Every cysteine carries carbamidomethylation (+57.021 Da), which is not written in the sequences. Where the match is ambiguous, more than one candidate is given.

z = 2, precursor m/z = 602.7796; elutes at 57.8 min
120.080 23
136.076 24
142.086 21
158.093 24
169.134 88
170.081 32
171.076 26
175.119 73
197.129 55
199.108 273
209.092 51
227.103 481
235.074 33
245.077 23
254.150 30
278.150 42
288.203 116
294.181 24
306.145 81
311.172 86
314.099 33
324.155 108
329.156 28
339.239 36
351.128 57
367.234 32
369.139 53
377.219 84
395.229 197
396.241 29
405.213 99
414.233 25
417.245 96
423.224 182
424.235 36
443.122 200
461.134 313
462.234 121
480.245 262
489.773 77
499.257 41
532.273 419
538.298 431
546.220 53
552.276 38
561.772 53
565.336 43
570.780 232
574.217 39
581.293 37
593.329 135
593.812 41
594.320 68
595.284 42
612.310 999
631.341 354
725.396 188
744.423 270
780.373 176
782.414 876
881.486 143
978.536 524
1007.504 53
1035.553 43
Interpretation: [Gln->pyro-Glu]-QDSM[Oxidation]LVDELR (very high, 99%)
Chemical formula: C49H81N13O20S
Precursor mass error: +0.4 ppm
Bonds covered: 7 of 9
Protein match: Eosinophil peroxidase (Epx, D3ZSY4)
Species: Rattus norvegicus
Observed mass: 1203.545 Da
Order not shown by the fragments: Q1-S3
Labelled peaks: y_4 532.273, y_5 631.341, b_4 461.134, y_6 744.423, prec-CH4SO 2+ 570.780, b_4-H2O 443.122, y_2 288.203, y_3 417.245, y_1 175.119, a_5 546.220, b_5 574.217, b_3 314.099, y_1-NH3 158.093

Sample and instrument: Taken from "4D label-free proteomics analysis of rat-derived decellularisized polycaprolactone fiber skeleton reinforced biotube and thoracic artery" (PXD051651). organism=Rattus norvegicus. Recorded for this sample: material: decellularized polycaprolactone fiber reinforced biotube. The protein sample was treated with trypsin for digestion. Fragmentation by HCD; spectra measured on Orbitrap Fusion.